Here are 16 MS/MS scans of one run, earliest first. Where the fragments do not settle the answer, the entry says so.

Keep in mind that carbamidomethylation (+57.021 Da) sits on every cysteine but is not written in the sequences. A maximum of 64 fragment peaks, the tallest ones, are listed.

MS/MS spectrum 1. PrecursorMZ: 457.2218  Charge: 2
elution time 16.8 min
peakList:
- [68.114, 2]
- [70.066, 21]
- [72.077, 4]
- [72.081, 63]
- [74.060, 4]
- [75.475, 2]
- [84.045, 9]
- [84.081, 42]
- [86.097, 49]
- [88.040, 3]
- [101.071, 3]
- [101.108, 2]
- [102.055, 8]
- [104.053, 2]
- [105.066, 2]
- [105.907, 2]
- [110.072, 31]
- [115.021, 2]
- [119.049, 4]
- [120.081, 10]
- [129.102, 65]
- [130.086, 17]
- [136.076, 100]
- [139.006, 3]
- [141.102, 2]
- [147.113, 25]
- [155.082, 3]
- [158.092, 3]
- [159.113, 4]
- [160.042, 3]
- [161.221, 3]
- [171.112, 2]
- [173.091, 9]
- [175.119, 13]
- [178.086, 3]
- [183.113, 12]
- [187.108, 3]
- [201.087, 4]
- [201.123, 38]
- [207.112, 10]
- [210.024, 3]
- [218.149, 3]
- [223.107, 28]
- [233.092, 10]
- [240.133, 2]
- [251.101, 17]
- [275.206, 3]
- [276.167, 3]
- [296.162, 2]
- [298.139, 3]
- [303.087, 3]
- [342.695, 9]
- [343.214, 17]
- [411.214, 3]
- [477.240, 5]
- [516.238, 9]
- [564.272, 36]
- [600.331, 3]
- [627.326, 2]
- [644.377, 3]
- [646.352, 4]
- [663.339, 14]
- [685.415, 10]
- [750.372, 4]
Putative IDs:
1. YSVSTSNR	85%
Chemical formula: C37H60N12O15
Explained intensity: 38%
Annotated peaks: 72.081 -> imm(V); 74.060 -> imm(T); 136.076 -> imm(Y); 158.092 -> y1-NH3; 175.119 -> y1; 223.107 -> a2; 233.092 -> b2-H2O; 251.101 -> b2; 477.240 -> y4; 564.272 -> y5; 663.339 -> y6; 750.372 -> y7

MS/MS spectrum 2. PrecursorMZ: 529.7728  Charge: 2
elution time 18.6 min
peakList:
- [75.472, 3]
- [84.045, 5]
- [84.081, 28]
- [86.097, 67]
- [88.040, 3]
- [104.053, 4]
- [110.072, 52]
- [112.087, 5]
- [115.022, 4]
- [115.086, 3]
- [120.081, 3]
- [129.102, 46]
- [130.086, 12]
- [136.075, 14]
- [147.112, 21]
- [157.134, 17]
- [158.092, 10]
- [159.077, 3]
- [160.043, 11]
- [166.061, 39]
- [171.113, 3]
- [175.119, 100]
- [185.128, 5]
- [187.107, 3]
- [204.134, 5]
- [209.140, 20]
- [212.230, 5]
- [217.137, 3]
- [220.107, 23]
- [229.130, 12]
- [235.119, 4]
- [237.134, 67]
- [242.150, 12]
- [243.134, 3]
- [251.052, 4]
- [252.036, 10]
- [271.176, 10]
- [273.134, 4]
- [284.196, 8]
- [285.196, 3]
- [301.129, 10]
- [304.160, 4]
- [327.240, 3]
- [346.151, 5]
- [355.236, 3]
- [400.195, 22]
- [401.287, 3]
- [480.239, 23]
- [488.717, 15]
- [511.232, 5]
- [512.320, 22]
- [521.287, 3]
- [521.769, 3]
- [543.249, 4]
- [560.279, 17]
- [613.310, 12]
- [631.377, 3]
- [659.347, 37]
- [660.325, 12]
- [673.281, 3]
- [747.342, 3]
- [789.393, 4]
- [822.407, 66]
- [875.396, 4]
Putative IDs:
1. VHYVGVNDR	85%
Chemical formula: C46H71N15O14
Explained intensity: 48%
Annotated peaks: 88.040 -> imm(D); 110.072 -> imm(H); 112.087 -> imm(R-NH3); 136.075 -> imm(Y); 158.092 -> y1-NH3; 175.119 -> y1; 209.140 -> a2; 237.134 -> b2; 273.134 -> internal HY-CO; 301.129 -> internal HY; 400.195 -> b3; 480.239 -> y8 2+; 543.249 -> y5-NH3; 560.279 -> y5; 659.347 -> y6; 822.407 -> y7

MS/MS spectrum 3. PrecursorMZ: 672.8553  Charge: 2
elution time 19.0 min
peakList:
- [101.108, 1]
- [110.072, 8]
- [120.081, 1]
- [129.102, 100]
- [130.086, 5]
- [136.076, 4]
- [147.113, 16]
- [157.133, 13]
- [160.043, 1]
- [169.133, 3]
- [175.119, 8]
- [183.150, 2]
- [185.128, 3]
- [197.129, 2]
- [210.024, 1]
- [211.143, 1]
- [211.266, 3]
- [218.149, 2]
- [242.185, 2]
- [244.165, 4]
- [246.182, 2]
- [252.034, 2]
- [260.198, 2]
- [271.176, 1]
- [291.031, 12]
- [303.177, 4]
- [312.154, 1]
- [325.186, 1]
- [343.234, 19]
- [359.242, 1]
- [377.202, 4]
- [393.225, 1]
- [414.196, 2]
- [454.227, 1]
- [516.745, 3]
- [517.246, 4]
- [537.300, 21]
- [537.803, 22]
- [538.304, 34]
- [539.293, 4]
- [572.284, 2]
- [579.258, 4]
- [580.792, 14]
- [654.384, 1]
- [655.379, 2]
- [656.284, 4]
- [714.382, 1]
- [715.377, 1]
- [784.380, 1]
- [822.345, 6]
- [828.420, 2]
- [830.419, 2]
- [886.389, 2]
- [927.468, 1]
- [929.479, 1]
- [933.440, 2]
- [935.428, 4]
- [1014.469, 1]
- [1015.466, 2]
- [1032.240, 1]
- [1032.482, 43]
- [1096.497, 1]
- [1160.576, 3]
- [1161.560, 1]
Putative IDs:
1. AIKPLNESDTEK	95%
Chemical formula: C57H97N15O22
Explained intensity: 55%
Annotated peaks: 101.108 -> imm(K); 129.102 -> y1-H2O; 130.086 -> y1-NH3; 147.113 -> y1; 157.133 -> a2; 185.128 -> b2; 325.186 -> internal PLN; 377.202 -> y3; 454.227 -> internal PLNE; 516.745 -> y9 2+; 517.246 -> y9 2+ iso1; 572.284 -> y10-NH3 2+; 579.258 -> y5; 580.792 -> y10 2+; 656.284 -> internal PLNESD; 822.345 -> y7; 935.428 -> y8; 1014.469 -> y9-H2O; 1032.482 -> y9; 1160.576 -> y10

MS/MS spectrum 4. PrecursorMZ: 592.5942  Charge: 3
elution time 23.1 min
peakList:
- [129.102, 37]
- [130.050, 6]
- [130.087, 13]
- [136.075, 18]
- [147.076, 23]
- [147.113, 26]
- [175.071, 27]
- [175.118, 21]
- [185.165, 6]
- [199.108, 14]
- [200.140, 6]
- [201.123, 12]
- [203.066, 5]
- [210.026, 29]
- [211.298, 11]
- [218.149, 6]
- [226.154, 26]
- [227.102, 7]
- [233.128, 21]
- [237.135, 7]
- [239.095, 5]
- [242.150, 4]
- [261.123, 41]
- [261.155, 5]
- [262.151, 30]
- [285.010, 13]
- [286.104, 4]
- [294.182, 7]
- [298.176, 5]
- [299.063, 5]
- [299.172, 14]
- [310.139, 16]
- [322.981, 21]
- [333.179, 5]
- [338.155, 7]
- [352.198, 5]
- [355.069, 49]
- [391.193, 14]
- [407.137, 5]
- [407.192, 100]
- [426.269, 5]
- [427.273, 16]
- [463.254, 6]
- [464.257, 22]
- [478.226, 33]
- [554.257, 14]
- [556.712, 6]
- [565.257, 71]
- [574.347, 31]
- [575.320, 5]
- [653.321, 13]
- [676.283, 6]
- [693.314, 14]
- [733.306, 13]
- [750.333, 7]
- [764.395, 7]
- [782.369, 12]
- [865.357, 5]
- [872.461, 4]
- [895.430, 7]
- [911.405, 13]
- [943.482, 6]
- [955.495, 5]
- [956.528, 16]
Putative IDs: no reliable match

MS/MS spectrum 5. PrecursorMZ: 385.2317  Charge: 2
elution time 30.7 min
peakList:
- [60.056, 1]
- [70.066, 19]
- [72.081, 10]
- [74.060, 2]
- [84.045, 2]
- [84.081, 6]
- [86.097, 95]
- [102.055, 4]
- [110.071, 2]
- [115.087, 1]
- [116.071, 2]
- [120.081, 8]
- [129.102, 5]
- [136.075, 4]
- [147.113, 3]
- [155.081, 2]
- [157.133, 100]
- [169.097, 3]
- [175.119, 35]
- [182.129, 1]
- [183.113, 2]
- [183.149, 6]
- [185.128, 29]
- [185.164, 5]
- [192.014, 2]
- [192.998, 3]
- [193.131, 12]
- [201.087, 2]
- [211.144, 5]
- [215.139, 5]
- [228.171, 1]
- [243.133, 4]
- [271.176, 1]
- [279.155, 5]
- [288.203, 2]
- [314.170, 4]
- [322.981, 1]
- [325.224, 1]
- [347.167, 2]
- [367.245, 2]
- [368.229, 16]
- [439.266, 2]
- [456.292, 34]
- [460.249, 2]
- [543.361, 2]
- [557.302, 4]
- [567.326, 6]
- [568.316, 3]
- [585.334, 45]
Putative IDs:
1. ALEAPLR	45%
Annotated peaks: 70.066 -> imm(P); 84.045 -> imm(E-H2O); 86.097 -> imm(L/I); 102.055 -> imm(E); 157.133 -> a2; 169.097 -> internal AP; 175.119 -> y1; 183.149 -> internal PL-CO; 185.128 -> b2; 201.087 -> internal EA; 211.144 -> internal PL; 215.139 -> internal LE-CO; 243.133 -> internal LE; 271.176 -> y2-NH3; 288.203 -> y2; 314.170 -> b3; 367.245 -> y3-H2O; 368.229 -> y3-NH3; 439.266 -> y4-NH3; 456.292 -> y4; 567.326 -> y5-H2O; 585.334 -> y5

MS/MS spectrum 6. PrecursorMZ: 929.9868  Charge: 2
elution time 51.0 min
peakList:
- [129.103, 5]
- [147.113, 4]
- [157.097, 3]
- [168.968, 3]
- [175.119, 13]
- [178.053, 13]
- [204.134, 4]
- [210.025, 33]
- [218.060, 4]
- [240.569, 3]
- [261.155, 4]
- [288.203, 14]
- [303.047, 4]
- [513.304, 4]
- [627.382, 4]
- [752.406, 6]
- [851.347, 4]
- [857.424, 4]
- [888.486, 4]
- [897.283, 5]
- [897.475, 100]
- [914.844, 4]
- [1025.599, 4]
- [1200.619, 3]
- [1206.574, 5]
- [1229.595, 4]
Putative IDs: unassigned

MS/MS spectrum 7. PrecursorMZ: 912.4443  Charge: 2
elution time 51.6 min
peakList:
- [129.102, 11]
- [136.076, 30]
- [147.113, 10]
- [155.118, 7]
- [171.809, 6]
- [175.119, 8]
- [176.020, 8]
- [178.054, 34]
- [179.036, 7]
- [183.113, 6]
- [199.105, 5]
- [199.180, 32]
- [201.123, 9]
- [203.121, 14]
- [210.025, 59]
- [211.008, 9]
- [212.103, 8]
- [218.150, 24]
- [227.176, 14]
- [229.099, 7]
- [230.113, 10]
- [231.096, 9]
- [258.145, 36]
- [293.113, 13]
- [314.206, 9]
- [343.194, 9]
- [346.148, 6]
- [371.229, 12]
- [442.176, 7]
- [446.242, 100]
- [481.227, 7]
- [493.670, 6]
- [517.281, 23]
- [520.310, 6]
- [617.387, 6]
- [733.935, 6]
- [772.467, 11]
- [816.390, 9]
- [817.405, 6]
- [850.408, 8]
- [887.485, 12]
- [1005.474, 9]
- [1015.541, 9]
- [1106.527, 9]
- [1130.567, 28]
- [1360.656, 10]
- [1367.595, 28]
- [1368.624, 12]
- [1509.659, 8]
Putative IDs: not identified

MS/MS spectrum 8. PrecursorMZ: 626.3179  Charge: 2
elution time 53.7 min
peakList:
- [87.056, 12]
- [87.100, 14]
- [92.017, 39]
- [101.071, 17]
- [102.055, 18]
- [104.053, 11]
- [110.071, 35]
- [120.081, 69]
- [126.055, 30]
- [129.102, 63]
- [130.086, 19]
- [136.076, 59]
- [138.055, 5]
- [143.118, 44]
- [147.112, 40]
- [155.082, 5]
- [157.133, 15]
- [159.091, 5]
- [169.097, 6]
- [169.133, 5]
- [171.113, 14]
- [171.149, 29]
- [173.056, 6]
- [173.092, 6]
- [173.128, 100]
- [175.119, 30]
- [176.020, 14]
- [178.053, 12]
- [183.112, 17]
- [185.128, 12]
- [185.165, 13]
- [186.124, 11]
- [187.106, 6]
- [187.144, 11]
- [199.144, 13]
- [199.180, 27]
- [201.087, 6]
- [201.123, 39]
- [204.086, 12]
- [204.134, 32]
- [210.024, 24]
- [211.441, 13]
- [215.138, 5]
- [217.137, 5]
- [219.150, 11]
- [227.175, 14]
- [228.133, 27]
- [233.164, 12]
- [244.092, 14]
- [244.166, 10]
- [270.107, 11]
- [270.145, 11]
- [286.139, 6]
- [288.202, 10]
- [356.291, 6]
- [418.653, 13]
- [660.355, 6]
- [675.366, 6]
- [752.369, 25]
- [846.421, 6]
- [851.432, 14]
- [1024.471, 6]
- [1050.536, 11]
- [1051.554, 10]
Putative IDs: none found

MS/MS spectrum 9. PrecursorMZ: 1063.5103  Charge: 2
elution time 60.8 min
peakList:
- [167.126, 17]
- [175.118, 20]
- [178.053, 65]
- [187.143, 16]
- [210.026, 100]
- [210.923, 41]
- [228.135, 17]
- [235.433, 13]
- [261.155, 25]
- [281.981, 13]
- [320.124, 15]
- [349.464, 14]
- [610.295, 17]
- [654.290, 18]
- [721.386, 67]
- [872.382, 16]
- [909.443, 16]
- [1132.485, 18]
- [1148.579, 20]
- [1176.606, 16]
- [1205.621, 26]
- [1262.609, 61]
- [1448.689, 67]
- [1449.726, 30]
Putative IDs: unassigned

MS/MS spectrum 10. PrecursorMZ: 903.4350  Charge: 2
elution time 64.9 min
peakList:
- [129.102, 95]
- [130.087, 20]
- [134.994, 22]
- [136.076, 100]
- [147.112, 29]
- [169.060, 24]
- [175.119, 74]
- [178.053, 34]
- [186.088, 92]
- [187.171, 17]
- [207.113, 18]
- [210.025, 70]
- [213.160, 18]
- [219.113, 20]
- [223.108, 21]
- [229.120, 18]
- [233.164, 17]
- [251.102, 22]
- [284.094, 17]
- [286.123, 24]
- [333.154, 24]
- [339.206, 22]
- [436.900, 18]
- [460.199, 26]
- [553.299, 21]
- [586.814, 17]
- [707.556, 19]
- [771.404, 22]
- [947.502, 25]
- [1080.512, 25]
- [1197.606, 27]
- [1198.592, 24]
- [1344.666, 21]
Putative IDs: not identified

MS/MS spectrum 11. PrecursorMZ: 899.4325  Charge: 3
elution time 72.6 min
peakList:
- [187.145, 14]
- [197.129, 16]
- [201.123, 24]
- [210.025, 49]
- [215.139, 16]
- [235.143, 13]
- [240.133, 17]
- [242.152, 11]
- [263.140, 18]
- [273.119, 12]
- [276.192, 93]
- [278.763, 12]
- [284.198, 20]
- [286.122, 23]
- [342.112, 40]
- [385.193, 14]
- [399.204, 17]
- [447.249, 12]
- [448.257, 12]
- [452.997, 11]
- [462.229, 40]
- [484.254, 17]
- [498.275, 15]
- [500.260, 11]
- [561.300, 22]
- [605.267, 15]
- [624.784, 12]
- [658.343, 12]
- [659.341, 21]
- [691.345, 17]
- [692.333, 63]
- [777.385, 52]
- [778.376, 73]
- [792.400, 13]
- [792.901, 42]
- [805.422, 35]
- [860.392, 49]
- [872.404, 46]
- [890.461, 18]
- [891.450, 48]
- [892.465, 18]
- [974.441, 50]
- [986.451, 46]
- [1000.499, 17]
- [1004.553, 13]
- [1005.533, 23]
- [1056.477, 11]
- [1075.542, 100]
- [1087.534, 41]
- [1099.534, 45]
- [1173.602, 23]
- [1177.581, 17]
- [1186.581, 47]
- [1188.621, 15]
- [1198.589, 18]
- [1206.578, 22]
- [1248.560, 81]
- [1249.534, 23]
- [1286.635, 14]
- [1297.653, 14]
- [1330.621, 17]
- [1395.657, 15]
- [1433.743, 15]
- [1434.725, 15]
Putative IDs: no confident match

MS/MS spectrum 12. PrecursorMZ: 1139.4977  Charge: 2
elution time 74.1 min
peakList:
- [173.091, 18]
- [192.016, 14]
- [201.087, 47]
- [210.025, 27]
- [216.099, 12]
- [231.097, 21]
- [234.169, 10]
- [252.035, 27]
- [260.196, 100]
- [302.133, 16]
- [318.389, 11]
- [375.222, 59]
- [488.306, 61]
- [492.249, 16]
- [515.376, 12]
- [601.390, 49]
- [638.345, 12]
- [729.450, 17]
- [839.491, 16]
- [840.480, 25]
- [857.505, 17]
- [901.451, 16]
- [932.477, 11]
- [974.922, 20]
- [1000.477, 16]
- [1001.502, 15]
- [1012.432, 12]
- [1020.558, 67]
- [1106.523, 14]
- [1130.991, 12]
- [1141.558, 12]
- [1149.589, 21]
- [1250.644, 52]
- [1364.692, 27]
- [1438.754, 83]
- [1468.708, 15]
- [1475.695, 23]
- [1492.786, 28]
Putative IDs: unidentified

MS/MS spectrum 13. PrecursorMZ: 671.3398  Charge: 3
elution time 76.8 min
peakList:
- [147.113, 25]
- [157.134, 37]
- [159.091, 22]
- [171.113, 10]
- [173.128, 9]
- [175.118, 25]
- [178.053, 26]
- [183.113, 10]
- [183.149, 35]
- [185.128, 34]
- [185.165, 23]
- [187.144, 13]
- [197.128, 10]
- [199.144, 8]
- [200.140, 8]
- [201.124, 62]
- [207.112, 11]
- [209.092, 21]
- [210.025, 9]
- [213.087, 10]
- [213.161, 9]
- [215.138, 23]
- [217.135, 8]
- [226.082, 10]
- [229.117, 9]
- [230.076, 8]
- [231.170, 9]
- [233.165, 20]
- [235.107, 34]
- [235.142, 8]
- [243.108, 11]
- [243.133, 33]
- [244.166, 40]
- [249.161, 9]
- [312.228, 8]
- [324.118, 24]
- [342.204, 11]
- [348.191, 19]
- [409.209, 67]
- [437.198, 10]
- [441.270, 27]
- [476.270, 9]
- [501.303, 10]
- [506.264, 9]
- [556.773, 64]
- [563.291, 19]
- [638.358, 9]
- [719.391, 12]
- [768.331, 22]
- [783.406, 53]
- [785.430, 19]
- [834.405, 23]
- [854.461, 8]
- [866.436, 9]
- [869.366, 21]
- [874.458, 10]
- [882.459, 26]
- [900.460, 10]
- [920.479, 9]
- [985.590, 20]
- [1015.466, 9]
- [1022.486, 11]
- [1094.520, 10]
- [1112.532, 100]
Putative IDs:
1. QPDIYAIVPDDFHGVTPK	99%
Chemical formula: C93H138N22O28
Explained intensity: 36%
Annotated peaks: 147.113 -> y1; 209.092 -> b2-NH3; 244.166 -> y2; 324.118 -> b3-NH3; 348.191 -> internal IYA; 437.198 -> b4-NH3; 501.303 -> y5; 556.773 -> y10 2+; 638.358 -> y6; 783.406 -> b7-H2O; 785.430 -> y7; 834.405 -> b15 2+; 882.459 -> b8-H2O; 900.460 -> y8; 1094.520 -> y10-H2O; 1112.532 -> y10

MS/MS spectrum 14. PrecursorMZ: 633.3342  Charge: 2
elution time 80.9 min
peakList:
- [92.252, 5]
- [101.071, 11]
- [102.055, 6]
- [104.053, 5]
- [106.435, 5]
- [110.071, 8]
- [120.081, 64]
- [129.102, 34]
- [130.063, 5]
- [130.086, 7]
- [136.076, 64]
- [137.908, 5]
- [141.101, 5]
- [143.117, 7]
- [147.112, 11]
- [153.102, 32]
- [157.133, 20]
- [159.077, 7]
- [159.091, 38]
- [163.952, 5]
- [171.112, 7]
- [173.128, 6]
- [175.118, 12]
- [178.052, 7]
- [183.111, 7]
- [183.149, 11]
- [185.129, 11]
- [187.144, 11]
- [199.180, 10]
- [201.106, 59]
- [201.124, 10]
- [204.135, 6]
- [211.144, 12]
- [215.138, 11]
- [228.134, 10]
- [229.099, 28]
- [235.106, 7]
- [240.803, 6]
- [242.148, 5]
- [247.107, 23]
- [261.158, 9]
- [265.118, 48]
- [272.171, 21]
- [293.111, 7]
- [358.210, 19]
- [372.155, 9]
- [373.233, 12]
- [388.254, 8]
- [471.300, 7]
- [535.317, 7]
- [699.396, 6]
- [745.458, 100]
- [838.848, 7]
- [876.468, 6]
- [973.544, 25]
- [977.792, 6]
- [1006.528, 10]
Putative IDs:
1. EYPMPLFLAGK	90%
Chemical formula: C61H92N12O15S
Explained intensity: 65%
Annotated peaks: 102.055 -> a1; 104.053 -> imm(M); 120.081 -> imm(F); 129.102 -> y1-H2O; 130.086 -> y1-NH3; 136.076 -> imm(Y); 147.112 -> y1; 157.133 -> internal LA-CO; 183.149 -> internal PL-CO; 185.129 -> internal LA; 201.106 -> internal PM-CO; 204.135 -> y2; 211.144 -> internal PL; 229.099 -> internal PM; 242.148 -> internal LAG; 261.158 -> internal LF; 265.118 -> a2; 293.111 -> b2; 358.210 -> internal PLF; 372.155 -> b3-H2O; 373.233 -> y7 2+; 388.254 -> y4; 535.317 -> y5; 745.458 -> y7; 973.544 -> y9

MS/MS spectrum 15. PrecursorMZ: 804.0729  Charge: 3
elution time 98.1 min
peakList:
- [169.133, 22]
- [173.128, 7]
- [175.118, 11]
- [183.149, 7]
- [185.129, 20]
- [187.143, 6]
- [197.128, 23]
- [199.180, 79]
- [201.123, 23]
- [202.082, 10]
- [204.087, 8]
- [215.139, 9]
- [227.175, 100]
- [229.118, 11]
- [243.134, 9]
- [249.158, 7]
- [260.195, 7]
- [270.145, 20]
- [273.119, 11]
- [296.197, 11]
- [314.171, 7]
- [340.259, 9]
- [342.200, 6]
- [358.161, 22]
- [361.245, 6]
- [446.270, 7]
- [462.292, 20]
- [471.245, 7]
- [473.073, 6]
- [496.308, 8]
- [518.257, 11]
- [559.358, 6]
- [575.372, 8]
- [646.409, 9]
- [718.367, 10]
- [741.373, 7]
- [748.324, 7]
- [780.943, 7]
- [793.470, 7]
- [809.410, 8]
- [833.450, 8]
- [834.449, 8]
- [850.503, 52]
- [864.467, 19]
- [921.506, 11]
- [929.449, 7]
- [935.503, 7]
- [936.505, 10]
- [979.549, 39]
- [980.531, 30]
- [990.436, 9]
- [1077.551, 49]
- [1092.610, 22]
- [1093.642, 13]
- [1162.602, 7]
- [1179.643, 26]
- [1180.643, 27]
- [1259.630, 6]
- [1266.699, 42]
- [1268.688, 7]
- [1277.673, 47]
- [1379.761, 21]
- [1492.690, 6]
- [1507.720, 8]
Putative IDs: unassigned

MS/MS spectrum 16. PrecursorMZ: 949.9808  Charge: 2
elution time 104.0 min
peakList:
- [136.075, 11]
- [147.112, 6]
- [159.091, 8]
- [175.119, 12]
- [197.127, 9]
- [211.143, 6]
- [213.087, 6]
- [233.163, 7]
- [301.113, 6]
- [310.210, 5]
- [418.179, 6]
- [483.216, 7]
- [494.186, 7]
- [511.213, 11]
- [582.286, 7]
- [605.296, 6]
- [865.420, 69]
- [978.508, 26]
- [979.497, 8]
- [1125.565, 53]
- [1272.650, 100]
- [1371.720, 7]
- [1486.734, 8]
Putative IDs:
1. LGENNVFFLPYLMGER	90%
Chemical formula: C88H131N21O24S
Explained intensity: 79%
Annotated peaks: 136.075 -> imm(Y); 175.119 -> y1; 211.143 -> internal LP; 301.113 -> internal GEN; 511.213 -> b5-NH3; 605.296 -> y5; 865.420 -> y7; 978.508 -> y8; 1125.565 -> y9; 1272.650 -> y10; 1371.720 -> y11

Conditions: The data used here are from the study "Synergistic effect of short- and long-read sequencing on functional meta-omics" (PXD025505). Experimental condition: organism: human gut metagenome; material: feces; clinical group: healthy; extract: protein fraction from sequential DNA/RNA/protein extraction, in-gel tryptic digest. Cleavage enzyme: trypsin. Instrument: Q Exactive HF.